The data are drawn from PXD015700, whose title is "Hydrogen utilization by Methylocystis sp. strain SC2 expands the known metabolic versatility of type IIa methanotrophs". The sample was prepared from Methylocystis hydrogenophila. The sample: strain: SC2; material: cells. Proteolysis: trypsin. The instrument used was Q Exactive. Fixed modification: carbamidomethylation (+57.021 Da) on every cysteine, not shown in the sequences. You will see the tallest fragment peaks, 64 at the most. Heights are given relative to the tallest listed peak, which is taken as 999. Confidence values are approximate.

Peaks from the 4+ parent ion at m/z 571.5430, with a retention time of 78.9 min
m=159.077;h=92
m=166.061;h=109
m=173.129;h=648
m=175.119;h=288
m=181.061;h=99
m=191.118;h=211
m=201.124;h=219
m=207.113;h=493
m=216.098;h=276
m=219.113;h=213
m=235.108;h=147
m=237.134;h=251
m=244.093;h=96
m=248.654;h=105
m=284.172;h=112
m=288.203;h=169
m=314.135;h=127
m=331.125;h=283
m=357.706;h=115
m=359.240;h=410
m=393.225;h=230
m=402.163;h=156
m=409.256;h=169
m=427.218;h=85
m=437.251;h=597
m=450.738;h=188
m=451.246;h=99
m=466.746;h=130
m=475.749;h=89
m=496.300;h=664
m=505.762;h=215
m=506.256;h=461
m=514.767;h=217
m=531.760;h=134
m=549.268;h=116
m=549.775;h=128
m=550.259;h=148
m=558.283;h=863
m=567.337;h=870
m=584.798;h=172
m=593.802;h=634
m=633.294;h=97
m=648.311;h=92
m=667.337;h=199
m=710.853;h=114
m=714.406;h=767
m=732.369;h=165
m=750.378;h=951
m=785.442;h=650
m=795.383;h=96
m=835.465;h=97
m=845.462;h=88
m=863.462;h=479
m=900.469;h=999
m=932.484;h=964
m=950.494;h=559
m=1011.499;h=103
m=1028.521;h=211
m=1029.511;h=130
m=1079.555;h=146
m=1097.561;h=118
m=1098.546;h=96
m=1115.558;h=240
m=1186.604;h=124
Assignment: SIVHPTDLSFASQDAFAHALR
Match probability: 0.99
Lower-ranked matches: none
Chemical formula: C102H155N29O31; Theoretical neutral mass: 2282.1444 Da; Mass error: -0.6 ppm; Share of listed intensity explained: 93%; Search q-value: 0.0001; Order not fixed by the main ion series: S1-I2, V3-H4, P5-D7
Identified fragments: int(AS) (159.08) | a2 (173.13) | y1 (175.12) | int(FA-CO) (191.12) | b2 (201.12) | int(SF-CO) (207.11) | int(SQ) (216.10) | int(FA) (219.11) | int(SF) (235.11) | int(VH) (237.13) | int(QD) (244.09) | y4²⁺ (248.65) | y5²⁺ (284.17) | y2 (288.20) | int(PTD) (314.14) | int(SQD) (331.13) | y6²⁺ (357.71) | y3 (359.24) | y7²⁺ (393.23) | int(ASQD) (402.16) | a4 (409.26) | int(PTDL) (427.22) | b4 (437.25) | y8²⁺ (450.74) | b9-H2O²⁺ (466.75) | b9²⁺ (475.75) | y4 (496.30) | y9-H2O²⁺ (505.76) | y9-NH3²⁺ (506.26) | y9²⁺ (514.77) | y10-NH3²⁺ (549.78) | y10²⁺ (558.28) | y5 (567.34) | b11²⁺ (584.80) | y11²⁺ (593.80) | y12²⁺ (667.34) | y13²⁺ (710.85) | y6 (714.41) | b7-H2O (732.37) | b7 (750.38) | y7 (785.44) | a8 (835.47) | b8 (863.46) | y8 (900.47) | b9-H2O (932.48) | b9 (950.49) | y9-NH3 (1011.50) | y9 (1028.52) | b10-H2O (1079.56) | b10 (1097.56) | y10 (1115.56) | y11 (1186.60)